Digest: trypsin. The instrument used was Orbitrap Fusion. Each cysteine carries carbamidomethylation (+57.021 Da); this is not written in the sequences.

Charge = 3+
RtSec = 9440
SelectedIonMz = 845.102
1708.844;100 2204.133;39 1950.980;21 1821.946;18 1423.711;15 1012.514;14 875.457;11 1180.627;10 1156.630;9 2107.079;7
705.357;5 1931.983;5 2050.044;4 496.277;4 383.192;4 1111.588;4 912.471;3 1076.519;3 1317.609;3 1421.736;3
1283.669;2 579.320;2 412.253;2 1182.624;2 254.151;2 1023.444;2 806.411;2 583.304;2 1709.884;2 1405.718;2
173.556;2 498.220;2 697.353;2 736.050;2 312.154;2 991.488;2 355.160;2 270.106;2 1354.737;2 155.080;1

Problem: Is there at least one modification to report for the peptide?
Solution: No modifications to list.

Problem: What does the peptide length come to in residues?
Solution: 24 residues long.

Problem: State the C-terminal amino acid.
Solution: R = arginine.

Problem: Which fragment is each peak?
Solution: 705.357 (y6), 875.457 (y8), 1012.514 (y9), 1111.588 (y10), 1182.624 (y11), 1283.669 (y12), 806.411 (y15^2), 1708.844 (y16), 1821.946 (y17), 1950.980 (y18), 2050.044 (y19), 2107.079 (y20), 2204.133 (y21), 583.304 (b6), 312.154 (b3-H2O), 155.080 (internal PG), 254.151 (internal PGV), 270.106 (internal DPG), 355.160 (internal PEQ), 383.192 (internal PGVE), 496.277 (internal PGVEI)

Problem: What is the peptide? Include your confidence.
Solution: LTDPGVEIPEQATAVHGITTEQAR - 99%

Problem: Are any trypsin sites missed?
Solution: Missed cleavages: none.

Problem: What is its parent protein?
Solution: DNA polymerase III subunit epsilon (FOC40_03340, A0A857A5K9), residues 53 to 76; number of other genes with the same peptide: 2.